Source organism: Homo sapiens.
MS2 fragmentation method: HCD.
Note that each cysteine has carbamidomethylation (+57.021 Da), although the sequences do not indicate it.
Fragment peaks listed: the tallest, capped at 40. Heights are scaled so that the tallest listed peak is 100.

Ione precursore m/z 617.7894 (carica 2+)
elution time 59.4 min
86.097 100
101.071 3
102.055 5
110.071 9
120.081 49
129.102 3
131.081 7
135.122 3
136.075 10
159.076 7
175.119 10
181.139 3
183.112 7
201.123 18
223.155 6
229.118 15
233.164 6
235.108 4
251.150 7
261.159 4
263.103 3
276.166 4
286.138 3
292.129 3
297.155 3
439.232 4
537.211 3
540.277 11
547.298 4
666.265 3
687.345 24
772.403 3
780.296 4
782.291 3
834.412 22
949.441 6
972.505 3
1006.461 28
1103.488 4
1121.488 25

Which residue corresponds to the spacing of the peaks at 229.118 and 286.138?
Here the gap is 57.020, a match for glycine (G) with its residue mass of 57.021.

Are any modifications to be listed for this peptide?
Yes. Modification entry: deamidation on N4.

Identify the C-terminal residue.
Arginine [R].

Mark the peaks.
- 175.119: y1
- 276.166: y2
- 439.232: y3
- 540.277: y4
- 687.345: y5
- 834.412: y6
- 949.441: y7
- 1006.461: y8
- 1121.488: y9
- 229.118: b2
- 286.138: b3
- 201.123: a2
- 235.108: int. N[+0.9840]F-CO
- 263.103: int. N[+0.9840]F
- 86.097: L/I immonium
- 120.081: F immonium
- 136.075: Y immonium

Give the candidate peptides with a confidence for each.
IDGN[+0.9840]FFTYTR - secure

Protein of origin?
Aldehyde dehydrogenase 1A1 (ALDH1A1, P00352), residues 147 to 156.

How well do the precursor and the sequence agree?
The deviation from the calculated m/z of 617.7906 is -1.9 ppm.

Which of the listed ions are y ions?
y1, y2, y3, y4, y5, y6, y7, y8 and y9.

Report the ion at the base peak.
The signal at m/z 86.097 corresponds to L/I immonium, namely the immonium ion of leucine or isoleucine.